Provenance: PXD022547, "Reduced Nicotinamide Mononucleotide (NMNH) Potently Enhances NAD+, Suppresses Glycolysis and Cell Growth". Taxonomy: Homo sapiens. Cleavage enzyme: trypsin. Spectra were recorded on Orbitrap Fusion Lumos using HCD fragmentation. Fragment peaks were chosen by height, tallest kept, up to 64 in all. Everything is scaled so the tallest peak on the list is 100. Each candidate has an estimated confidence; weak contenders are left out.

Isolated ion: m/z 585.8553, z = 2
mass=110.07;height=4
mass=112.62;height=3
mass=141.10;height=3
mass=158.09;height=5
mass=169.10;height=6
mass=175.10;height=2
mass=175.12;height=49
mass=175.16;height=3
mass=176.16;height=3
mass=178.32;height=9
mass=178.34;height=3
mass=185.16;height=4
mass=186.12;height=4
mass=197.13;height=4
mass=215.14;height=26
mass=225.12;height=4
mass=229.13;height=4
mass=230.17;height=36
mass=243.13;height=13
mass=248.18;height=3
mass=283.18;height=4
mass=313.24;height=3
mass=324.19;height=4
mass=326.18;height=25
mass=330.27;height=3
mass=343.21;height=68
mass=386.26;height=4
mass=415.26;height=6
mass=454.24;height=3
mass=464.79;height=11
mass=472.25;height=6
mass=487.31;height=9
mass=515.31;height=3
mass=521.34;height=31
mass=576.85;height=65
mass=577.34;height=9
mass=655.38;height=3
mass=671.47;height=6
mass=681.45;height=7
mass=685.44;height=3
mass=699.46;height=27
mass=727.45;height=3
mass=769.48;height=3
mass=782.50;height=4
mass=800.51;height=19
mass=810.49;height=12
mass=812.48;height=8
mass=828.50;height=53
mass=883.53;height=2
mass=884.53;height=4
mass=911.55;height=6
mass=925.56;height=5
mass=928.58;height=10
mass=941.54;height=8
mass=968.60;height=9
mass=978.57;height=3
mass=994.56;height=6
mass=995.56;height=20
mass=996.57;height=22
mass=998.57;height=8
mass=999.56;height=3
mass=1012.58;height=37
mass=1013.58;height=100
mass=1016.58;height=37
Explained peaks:
175.12: y1
343.21: y3
472.25: y4
415.26: y5 2+
928.58: y6
464.79: y6 2+
521.34: y7 2+
243.13: b2
699.46: b4
828.50: b5
925.56: b6
158.09: y1-NH3
229.13: y2-NH3
326.18: y3-NH3
454.24: y4-H2O
812.48: y5-NH3
911.55: y6-NH3
225.12: b2-H2O
324.19: b3-H2O
681.45: b4-H2O
810.49: b5-H2O
215.14: a2
671.47: a4
800.51: a5
576.85: precursor-H2O 2+
577.34: precursor-NH3 2+
141.10: int. PA-CO
169.10: int. PA
487.31: int. K[+229.1629]E
230.17: whole tag
Peptide matches:
  ELVK[+229.1629]EPAR, 99%
Mods: a TMT 6/10/11-plex tag on K4; Elemental formula: C49[13C]4H92N13[15N]O15; Monoisotopic mass: 1169.6971 Da; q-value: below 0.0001; Protein: Nuclear mitotic apparatus protein 1 (NUMA1, Q14980); Location: 936-943; Organism: Homo sapiens; Observed mass: 1169.696 Da; Residues the ladder does not order: none